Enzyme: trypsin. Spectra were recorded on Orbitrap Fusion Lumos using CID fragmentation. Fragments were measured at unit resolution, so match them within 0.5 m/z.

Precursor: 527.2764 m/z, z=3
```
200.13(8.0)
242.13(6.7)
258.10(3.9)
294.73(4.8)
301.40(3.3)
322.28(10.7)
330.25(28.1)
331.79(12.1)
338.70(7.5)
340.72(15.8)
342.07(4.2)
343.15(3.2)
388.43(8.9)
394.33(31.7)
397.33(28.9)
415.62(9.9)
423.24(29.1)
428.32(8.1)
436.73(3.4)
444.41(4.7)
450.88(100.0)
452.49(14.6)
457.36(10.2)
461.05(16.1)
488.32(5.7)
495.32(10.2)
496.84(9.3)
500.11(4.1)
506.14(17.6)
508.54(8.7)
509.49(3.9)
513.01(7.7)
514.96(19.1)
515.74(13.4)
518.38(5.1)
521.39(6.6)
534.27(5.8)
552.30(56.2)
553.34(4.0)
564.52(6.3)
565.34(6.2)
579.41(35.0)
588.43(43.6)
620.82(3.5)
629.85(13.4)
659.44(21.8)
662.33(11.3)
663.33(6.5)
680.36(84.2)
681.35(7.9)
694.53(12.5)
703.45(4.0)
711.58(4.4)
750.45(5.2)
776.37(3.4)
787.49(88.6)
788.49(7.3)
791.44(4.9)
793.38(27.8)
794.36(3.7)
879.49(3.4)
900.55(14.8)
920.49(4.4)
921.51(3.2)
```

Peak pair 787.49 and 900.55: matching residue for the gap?
Observed difference: 113.06. Matching residue: leucine or isoleucine (L/I). Residue mass: 113.08.

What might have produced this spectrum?
(+229.16)-NLMAQLQETM(+15.99)R [secure]

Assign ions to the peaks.
y2 (322.28), b4^2+ (330.25), y5-H2O^2+ (331.79), y5^2+ (340.72), y6-H2O^2+ (388.43), b5^2+ (394.33), y6^2+ (397.33), y3 (423.24), b6^2+ (450.88), y7-H2O^2+ (452.49), b2 (457.36), y8^2+ (496.84), b7^2+ (514.96), y4-H2O (534.27), y4 (552.30), b8^2+ (579.41), b3 (588.43), b9^2+ (629.85), b4 (659.44), y5-H2O (662.33), y5 (680.36), y5 isotope (681.35), b10-H2O^2+ (694.53), b10^2+ (703.45), y6-NH3 (776.37), b5 (787.49), b5 isotope (788.49), y6 (793.38), y6 isotope (794.36), b6 (900.55)